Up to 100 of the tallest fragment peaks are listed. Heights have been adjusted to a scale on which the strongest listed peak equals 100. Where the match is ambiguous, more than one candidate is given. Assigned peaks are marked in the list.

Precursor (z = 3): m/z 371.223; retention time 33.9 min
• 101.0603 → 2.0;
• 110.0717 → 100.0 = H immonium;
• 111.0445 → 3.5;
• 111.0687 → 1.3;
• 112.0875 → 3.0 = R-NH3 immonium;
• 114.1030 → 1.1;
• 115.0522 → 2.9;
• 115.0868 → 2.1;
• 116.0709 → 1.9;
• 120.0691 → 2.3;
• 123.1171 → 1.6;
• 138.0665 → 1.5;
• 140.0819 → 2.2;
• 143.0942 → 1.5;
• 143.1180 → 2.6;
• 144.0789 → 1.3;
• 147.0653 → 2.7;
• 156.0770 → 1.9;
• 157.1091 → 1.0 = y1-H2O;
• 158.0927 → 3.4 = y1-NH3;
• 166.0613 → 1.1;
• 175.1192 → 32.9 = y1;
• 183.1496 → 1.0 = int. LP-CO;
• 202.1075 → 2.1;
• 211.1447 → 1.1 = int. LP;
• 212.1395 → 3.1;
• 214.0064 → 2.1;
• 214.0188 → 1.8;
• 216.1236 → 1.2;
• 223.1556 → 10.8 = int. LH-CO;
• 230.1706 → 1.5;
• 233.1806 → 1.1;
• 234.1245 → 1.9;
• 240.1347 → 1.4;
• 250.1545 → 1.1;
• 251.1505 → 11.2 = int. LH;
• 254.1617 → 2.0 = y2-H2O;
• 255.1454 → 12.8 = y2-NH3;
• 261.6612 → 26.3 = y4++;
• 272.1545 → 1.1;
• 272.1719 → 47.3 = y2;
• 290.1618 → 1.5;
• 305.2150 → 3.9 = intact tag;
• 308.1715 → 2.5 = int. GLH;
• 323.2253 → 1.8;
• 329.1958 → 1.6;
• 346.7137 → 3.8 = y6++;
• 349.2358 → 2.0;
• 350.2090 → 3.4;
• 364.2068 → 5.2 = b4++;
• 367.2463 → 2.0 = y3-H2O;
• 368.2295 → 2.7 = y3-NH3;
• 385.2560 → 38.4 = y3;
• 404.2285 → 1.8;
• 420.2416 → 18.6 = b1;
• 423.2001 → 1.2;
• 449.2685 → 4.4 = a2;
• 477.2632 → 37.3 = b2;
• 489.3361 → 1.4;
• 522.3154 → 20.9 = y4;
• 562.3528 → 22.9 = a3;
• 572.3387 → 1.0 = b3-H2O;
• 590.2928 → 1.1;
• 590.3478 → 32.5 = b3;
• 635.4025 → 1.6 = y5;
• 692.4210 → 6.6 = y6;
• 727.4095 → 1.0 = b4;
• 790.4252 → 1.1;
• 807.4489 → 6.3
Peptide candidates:
1. [+304.2071]-N[+0.9840]GLHLPR	secure
Modified residues: a TMTpro tag on the N-terminus and deamidation on N1; Species: Homo sapiens

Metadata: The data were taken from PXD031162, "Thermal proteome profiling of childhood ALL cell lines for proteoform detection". Sample origin: Homo sapiens. Peptides were generated by digestion with trypsin. Instrument: Q Exactive HF (fragmentation by HCD).